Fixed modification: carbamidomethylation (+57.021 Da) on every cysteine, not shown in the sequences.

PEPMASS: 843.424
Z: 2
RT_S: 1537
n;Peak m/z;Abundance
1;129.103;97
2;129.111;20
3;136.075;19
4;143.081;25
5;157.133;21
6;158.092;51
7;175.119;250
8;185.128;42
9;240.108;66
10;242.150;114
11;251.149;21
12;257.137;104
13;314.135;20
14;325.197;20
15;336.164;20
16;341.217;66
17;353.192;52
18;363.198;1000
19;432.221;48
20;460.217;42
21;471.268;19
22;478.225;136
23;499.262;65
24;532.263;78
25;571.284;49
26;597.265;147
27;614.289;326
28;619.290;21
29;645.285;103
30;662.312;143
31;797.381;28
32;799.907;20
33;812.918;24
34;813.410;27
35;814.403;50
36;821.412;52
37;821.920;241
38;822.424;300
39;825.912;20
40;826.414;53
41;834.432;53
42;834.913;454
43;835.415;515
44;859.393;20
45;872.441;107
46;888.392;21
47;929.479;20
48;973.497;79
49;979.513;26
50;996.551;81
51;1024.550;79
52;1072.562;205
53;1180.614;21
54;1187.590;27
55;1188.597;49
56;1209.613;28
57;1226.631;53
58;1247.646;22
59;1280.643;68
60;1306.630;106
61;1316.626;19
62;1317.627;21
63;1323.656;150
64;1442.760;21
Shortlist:
* (carb)-GRIEDVTPIPSDSTR 0.99
Modifications: carbamylation on the N-terminus
Molecular formula: C69H116N22O27
Cleavages seen: 10 of 14
Source protein: Small ribosomal subunit protein uS11 (RPS14, P62263)
Location: 127-141
Protein's organism: Homo sapiens
Measured neutral mass: 1684.833 Da
Residues whose order the peaks leave open: G1-R2, P8-I9, P10-S11, S13-T14
Peak annotations:
m/z 175.119: y1 +R
m/z 363.198: y3 +ST
m/z 478.225: y4 +D
m/z 662.312: y6 +PS
m/z 872.441: y8 +PI
m/z 973.497: y9 +T
m/z 1072.562: y10 +V
m/z 1187.590: y11 +D
m/z 1316.626: y12 +E
m/z 257.137: b2 +(carb)-GR
m/z 499.262: b4 +IE
m/z 614.289: b5 +D
m/z 814.403: b7 +VT
m/z 1024.550: b9 +PI
m/z 1323.656: b12 +PSD
m/z 158.092: y1-NH3
m/z 460.217: y4-H2O
m/z 645.285: y6-NH3
m/z 240.108: b2-NH3
m/z 353.192: b3-NH3
m/z 597.265: b5-NH3
m/z 797.381: b7-NH3
m/z 1306.630: b12-NH3
m/z 471.268: a4
m/z 996.551: a9
m/z 834.913: prec-NH3++
m/z 835.415: prec-NH3++ isotope
m/z 1317.627: y12 isotope

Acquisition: The biological source of the sample is Homo sapiens. Recorded for this sample: material: lung tissue; clinical group: lung squamous cell carcinoma tumor; method: label-free LC-MS/MS, Q Exactive, basic reversed-phase fractionation; fraction: bRPLC fraction 06. Ions fragmented via HCD.